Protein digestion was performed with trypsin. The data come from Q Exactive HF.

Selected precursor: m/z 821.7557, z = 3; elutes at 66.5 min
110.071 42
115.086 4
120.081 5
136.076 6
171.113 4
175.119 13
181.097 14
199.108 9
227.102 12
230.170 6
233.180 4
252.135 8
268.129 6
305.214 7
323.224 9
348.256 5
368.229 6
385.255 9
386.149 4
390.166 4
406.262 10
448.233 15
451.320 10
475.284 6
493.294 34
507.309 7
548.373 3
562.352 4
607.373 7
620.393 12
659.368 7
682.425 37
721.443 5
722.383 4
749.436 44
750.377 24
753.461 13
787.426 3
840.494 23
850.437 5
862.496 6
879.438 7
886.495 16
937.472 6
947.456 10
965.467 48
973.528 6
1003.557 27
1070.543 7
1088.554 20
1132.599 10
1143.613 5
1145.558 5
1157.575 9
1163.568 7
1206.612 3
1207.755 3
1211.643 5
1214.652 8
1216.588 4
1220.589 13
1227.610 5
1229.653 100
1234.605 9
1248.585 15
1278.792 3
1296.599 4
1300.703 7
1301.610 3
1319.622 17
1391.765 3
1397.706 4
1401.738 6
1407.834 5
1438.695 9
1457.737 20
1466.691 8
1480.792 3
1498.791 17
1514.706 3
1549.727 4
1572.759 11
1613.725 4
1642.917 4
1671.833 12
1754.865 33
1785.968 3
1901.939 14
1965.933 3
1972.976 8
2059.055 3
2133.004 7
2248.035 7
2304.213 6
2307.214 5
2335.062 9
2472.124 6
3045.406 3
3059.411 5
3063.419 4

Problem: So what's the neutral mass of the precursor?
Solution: The m/z less the proton mass (1.00728), all multiplied by 3, is 2462.245 Da.

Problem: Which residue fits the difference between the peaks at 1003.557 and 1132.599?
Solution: With a residue mass of 129.043, glutamate (E) matches the gap of 129.042.

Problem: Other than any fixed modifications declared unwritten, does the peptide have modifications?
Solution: Yes. To be listed: a TMTpro tag on the N-terminus and carbamidomethylation on C4.

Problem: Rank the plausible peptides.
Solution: (tmtpro)-TSPC(cam)QSPTAPEYSAPSLPIR
Est. probability: 99%

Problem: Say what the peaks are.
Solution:
- Imm-Y, 136.076
- PT-CO internal, 171.113
- y1, 175.119
- PT-H2O internal, 181.097
- PT internal, 199.108
- PE internal, 227.102
- whole tag, 305.214
- y3-NH3, 368.229
- y3, 385.255
- PC(cam)Q internal, 386.149
- PEY internal, 390.166
- b1, 406.262
- b2-H2O, 475.284
- b2, 493.294
- a3, 562.352
- y6, 682.425
- a4, 722.383
- b4, 750.377
- y7, 753.461
- y8, 840.494
- a6, 937.472
- b6-H2O, 947.456
- b6, 965.467
- y9, 1003.557
- y10, 1132.599
- b8-H2O, 1145.558
- b8, 1163.568
- a9, 1206.612
- y11-H2O, 1211.643
- b9-H2O, 1216.588
- y11, 1229.653
- b9, 1234.605
- y13, 1401.738
- y14-H2O, 1480.792
- y14, 1498.791
- b16, 1965.933